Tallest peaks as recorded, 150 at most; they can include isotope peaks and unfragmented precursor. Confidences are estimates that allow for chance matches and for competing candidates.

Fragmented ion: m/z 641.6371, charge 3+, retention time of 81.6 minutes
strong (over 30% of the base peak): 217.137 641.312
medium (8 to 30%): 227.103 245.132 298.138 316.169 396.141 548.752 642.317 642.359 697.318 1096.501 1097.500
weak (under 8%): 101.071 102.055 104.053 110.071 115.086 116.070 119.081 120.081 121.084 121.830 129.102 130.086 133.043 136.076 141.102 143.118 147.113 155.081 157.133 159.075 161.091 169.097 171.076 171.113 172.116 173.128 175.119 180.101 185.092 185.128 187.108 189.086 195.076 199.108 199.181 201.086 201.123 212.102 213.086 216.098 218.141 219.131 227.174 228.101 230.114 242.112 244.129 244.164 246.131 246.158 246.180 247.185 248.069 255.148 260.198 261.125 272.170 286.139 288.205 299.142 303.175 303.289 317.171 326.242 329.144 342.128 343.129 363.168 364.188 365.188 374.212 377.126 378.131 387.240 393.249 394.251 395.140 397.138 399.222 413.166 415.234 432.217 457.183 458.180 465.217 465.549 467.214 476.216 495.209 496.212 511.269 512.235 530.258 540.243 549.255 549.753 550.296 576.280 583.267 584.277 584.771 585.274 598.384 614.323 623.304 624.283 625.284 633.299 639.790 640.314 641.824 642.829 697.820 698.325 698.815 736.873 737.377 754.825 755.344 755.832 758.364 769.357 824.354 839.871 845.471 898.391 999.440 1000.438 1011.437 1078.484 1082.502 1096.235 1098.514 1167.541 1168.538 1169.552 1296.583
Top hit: MLAVDPEAPTEEEHAQR (0.99)
Molecular formula: C80H127N23O30S | Mass error: +2.8 ppm | Bonds covered: 14 of 16 | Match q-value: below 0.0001 | Precursor neutral mass: 1921.889 Da
Interpreted peaks: 101.071 -> immonium Q; 102.055 -> immonium E; 104.053 -> immonium M; 110.071 -> immonium H; 141.102 -> internal AP-CO; 143.118 -> internal AV-CO; 157.133 -> internal LA-CO; 169.097 -> internal AP; 171.113 -> internal AV; 175.119 -> y1; 185.092 -> internal DP-CO; 185.128 -> internal LA; 199.108 -> internal PT; 201.086 -> internal EA; 213.086 -> internal DP; 217.137 -> a2; 218.141 -> a2 iso1; 227.103 -> internal PE; 245.132 -> b2; 286.139 -> internal AVD; 298.138 -> internal PEA; 299.142 -> internal PEA iso1; 303.175 -> y2; 316.169 -> b3; 317.171 -> b3 iso1; 342.128 -> internal DPE; 343.129 -> internal DPE iso1; 374.212 -> y3; 387.240 -> a4; 399.222 -> internal LAVD; 413.166 -> internal DPEA; 415.234 -> b4; 511.269 -> y4; 530.258 -> b5; 540.243 -> y9-NH3²⁺; 548.752 -> y9²⁺; 549.255 -> y9²⁺ iso1; 549.753 -> y9²⁺ iso2; 584.277 -> y10²⁺; 625.284 -> internal PEAPTE; 639.790 -> y11-H2O²⁺; 697.318 -> y12²⁺; 697.820 -> y12²⁺ iso1; 698.325 -> y12²⁺ iso2; 754.825 -> y13²⁺; 769.357 -> y6; 839.871 -> y15²⁺; 898.391 -> y7; 999.440 -> y8; 1000.438 -> y8 iso1; 1078.484 -> y9-H2O; 1096.501 -> y9; 1097.500 -> y9 iso1; 1167.541 -> y10; 1168.538 -> y10 iso1; 1296.583 -> y11

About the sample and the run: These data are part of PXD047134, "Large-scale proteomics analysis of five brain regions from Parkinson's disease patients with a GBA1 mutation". Species sampled: Homo sapiens. Experimental condition: material: brain tissue; clinical group: control. Proteins were digested with trypsin. Note that the data were acquired on Q Exactive HF with HCD fragmentation.